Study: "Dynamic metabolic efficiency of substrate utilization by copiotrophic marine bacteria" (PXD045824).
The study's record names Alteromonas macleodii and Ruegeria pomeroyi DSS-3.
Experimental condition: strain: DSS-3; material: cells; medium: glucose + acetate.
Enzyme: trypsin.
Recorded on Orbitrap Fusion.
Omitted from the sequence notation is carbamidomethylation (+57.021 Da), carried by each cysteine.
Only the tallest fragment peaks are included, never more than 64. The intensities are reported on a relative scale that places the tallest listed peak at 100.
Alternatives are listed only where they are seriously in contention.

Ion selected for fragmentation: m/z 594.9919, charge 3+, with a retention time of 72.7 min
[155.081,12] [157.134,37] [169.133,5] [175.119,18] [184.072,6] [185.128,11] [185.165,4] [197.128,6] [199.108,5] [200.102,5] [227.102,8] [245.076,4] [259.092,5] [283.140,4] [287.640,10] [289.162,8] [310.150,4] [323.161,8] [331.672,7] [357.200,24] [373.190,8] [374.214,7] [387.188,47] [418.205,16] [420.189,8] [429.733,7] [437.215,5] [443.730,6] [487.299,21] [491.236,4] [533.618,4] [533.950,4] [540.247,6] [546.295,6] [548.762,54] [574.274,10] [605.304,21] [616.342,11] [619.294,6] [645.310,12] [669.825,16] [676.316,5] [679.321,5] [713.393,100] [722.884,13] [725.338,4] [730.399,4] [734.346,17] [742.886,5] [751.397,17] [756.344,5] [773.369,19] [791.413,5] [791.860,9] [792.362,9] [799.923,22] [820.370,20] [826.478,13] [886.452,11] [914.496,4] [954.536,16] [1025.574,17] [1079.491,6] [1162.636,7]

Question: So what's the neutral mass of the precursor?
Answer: 1781.954 Da, where the mass equals 3 times (m/z − 1.00728).

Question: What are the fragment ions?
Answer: 155.081: PG internal, 157.134: a2, 175.119: y1, 185.128: b2, 199.108: PE-28 internal, 200.102: AQ internal, 227.102: PE internal, 283.140: PAN internal, 357.200: y6(2+), 374.214: y3, 437.215: PGPAN internal, 487.299: y4, 491.236: PANHA internal, 533.618: y15(3+), 533.950: y15(3+) 13C, 574.274: PGPANH internal, 616.342: y5, 619.294: PANHAQ internal, 713.393: y6, 722.884: y13(2+), 742.886: y14-17(2+), 751.397: y14(2+), 791.413: y15-17(2+), 799.923: y15(2+), 826.478: y7, 954.536: y8, 1025.574: y9, 1162.636: y10

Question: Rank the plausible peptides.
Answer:
1. AIPGPANHAQIPELAQR	0.99